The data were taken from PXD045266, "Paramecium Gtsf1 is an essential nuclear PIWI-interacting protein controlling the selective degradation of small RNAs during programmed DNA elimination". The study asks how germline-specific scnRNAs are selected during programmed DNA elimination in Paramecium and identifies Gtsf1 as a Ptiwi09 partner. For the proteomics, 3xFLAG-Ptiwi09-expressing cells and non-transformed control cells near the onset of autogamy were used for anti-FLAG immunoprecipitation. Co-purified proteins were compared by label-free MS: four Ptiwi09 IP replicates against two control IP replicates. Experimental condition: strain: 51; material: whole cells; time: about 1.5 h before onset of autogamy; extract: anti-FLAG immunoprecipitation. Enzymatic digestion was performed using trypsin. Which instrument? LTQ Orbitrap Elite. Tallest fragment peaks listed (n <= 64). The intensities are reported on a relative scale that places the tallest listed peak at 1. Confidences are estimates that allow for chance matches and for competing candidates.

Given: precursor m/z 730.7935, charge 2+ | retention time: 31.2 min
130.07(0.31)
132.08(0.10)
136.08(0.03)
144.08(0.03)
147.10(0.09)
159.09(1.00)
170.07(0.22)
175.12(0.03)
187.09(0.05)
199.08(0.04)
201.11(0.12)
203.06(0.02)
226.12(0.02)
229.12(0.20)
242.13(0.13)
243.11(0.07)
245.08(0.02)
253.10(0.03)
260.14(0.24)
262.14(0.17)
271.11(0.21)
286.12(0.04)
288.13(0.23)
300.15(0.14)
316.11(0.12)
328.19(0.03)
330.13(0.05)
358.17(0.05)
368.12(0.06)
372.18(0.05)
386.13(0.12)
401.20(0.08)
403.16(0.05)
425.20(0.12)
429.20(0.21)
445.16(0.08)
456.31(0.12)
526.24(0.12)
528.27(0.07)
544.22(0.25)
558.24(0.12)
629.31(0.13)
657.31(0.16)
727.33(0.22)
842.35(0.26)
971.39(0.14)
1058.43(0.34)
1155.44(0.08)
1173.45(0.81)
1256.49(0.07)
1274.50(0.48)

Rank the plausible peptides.
* WTDSEDSNTYDK, probability 99%

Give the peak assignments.
136.08 = immonium Y | 159.09 = immonium W | 203.06 = DS internal | 245.08 = ED internal | 260.14 = a2 | 262.14 = y2 | 288.13 = b2 | 403.16 = b3 | 425.20 = y3 | 727.33 = y6 | 842.35 = y7 | 971.39 = y8 | 1058.43 = y9 | 1155.44 = y10-H2O | 1173.45 = y10 | 1256.49 = y11-H2O | 1274.50 = y11

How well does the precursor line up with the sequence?
-1.0 ppm, based on a calculated m/z of 730.7942.